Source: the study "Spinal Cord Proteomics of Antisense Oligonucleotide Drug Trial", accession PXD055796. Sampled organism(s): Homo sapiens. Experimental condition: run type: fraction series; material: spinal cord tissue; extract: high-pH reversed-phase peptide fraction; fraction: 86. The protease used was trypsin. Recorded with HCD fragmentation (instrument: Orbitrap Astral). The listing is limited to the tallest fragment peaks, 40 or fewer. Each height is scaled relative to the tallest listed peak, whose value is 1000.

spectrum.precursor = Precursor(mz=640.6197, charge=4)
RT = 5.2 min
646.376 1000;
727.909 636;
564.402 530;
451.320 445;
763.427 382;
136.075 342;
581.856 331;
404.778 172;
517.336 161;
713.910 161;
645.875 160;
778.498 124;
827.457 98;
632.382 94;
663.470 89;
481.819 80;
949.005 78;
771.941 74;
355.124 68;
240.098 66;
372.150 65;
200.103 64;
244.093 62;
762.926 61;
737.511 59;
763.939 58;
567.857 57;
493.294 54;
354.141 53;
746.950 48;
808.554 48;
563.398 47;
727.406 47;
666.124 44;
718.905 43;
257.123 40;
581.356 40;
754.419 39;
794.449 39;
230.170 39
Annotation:
mz,ion
451.320,y1 +K[TMTpro]
564.402,y2 +L
663.470,y3 +V
778.498,y4 +D
737.511,b1 +[TMTpro]-K[TMTpro]
808.554,b2 +A
404.778,b2 2+
481.819,b4 2+ +PG
517.336,b5 2+ +A
581.856,b6 2+ +E
646.376,b7 2+ +E
727.909,b8 2+ +Y
763.427,b9 2+ +A
827.457,b10 2+ +Q
949.005,b12 2+ +QD
718.905,b8-H2O 2+
754.419,b9-H2O 2+
200.103,AQ internal
244.093,QD internal
257.123,QQ internal
372.150,QQD internal
136.075,imm. Y
Putative peptide: [TMTpro]-K[TMTpro]APGAEEYAQQDVLK[TMTpro]
Probability correct: 99%
Alternative assignments: none found
Mods: a TMTpro tag on the N-terminus, a TMTpro tag on K1 and a TMTpro tag on K15
Calculated mass: 2558.4526 Da
Intensity explained: 80%
Bonds covered: 13 of 14
Measured neutral mass: 2558.450 Da
Termini: one end was not made by the enzyme
Order not fixed by the main ion series: P3-G4